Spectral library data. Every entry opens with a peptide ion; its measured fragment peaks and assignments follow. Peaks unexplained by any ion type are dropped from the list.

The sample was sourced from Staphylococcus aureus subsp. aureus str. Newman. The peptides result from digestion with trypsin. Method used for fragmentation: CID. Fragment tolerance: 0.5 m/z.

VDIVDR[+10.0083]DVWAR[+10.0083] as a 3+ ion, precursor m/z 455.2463
[187.06, 3] = a2
[215.03, 8] = b2
[328.17, 3] = b3
[399.23, 3] = a4
[442.26, 7] = y3
[469.14, 14] = y7++
[518.77, 41] = y8++
[575.31, 100] = y9++
[632.74, 40] = y10++
Confidence: very high, 99%